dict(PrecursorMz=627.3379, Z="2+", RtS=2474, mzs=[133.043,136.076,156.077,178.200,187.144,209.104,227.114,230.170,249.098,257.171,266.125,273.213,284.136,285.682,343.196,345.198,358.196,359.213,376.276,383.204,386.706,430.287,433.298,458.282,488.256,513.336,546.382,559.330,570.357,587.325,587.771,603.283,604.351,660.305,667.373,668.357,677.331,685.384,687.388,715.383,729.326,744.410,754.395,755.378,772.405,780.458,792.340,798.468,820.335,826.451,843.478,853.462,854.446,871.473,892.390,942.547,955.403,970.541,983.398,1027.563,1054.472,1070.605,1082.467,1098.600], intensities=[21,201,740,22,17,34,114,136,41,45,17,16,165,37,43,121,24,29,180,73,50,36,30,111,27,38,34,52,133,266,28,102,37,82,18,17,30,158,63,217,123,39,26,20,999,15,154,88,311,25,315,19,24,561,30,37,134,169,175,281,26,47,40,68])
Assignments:
156.077,y1 +H
227.114,y2 +A
284.136,y3 +G
383.204,y4 +V
345.198,b1 +[TMT6plex]-D
458.282,b2 +L
587.325,b3 +E
715.383,b4 +Q
772.405,b5 +G
871.473,b6 +V
970.541,b7 +V
1027.563,b8 +G
1098.600,b9 +A
209.104,y2-H2O
266.125,y3-H2O
754.395,b5-H2O
755.378,b5-NH3
853.462,b6-H2O
854.446,b6-NH3
430.287,a2
559.330,a3
687.388,a4
744.410,a5
843.478,a6
942.547,a7
1070.605,a9
230.170,intact tag
Leading candidate: [TMT6plex]-DLEQGVVGAH (prob. 0.99)
Mods: a TMT 6/10/11-plex tag on the N-terminus; Calculated monoisotopic mass: 1252.6615 Da; Precursor mass error: -0.2 ppm; Species: Mus musculus; Observed mass: 1252.661 Da; Termini: one end was not made by the enzyme; Residues whose order the peaks leave open: none

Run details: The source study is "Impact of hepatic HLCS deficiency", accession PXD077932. The sample derives from Mus musculus. Sample conditions: run type: fraction series; material: liver; genotype: Hlcs floxed; time: 24 h fasted; tmt mix: eGFP-injected control and iCre-injected Hlcs liver knockout; fraction: 10. Protease used: trypsin. Acquisition: HCD on Orbitrap Fusion Lumos.